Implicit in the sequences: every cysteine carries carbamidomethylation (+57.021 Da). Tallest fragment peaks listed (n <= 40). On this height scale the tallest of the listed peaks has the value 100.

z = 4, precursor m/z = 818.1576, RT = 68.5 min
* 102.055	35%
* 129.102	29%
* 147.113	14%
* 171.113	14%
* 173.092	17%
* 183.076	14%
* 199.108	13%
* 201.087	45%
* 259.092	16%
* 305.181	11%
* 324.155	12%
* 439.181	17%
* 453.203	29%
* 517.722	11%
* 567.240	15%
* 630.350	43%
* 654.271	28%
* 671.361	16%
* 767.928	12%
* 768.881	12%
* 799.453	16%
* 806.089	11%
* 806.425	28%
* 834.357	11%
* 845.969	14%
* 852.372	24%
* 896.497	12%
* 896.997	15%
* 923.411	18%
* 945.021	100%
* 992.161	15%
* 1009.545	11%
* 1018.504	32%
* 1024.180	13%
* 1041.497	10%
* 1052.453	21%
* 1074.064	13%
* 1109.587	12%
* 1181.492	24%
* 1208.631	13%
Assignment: EAPPEDQSPTAEEPTGVFLKKPDSVSVETGK, highly likely, 90%
PTMs: none
Chemical formula: C142H225N35O53
Intensity explained: 76%
Backbone bonds with an ion: 13 of 30
Observed mass: 3268.601 Da
Order taken from the database: E1-A2, P3-S8, P9-T10, G16-V17, F18-K21, P22-D23, S24-E28, T29-G30
Interpreted peaks:
y1: 147.113
y3: 305.181
y8: 806.425
y10: 1018.504
y14^2+: 767.928
y16^2+: 845.969
y17^2+: 896.497
y18^2+: 945.021
y18^3+: 630.350
y19^2+: 1009.545
y20^2+: 1074.064
y21^2+: 1109.587
y23^2+: 1208.631
y23^3+: 806.089
b2: 201.087
b10: 1052.453
y1-H2O: 129.102
b2-H2O: 183.076
a1: 102.055
a2: 173.092
internal-PT-CO: 171.113
internal-PT: 199.108
internal-EE: 259.092
internal-PPE: 324.155
internal-PPED: 439.181
internal-PPEDQ: 567.240
internal-PPEDQS: 654.271
y17^2+ M+1: 896.997

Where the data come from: The sample was taken from Homo sapiens. Recorded for this sample: method: strong cation exchange fractionation; extract: strong cation exchange peptide fraction; fraction: SCX fraction 4. Proteolysis: trypsin. The experiment used HCD for fragmentation.